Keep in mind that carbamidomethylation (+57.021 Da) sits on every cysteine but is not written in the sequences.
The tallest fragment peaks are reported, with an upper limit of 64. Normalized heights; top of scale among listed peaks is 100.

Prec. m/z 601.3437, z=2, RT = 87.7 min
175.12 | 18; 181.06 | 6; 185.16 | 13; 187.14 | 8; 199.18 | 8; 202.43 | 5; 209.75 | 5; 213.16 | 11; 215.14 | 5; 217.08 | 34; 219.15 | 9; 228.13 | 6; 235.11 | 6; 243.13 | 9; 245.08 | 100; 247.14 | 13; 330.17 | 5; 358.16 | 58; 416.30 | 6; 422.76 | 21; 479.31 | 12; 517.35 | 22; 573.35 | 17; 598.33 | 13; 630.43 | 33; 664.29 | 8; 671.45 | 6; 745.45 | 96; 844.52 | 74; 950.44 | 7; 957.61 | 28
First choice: DELVDITLKR - almost certain
Molecular formula: C52H92N14O18 | Calculated monoisotopic mass: 1200.6714 Da | Mass error: +1.2 ppm | Backbone bonds with an ion: 7 of 9 | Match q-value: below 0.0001 | Protein's organism: Aquifex aeolicus | Observed mass: 1200.673 Da | Order taken from the database: D1-E2, L8-K9
Explained peaks: 245.08 -> b2, 745.45 -> y6, 844.52 -> y7, 358.16 -> b3, 217.08 -> a2, 630.43 -> y5, 957.61 -> y8, 517.35 -> y4, 422.76 -> y7^2, 175.12 -> y1, 185.16 -> LV-CO internal, 479.31 -> y8^2, 213.16 -> LV internal, 243.13 -> EL internal, 187.14 -> IT-CO internal, 416.30 -> y3, 330.17 -> a3, 215.14 -> IT internal

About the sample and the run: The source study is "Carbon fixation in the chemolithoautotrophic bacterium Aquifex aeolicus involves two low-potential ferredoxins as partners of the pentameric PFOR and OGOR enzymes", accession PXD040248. The material is from Aquifex aeolicus. Sample conditions: strain: VF5; material: cells; medium: SME mineral medium with H2/CO2 and thiosulfate; time: late exponential phase; extract: soluble fraction. Enzyme used for proteolysis: trypsin. These are HCD spectra acquired on Q Exactive.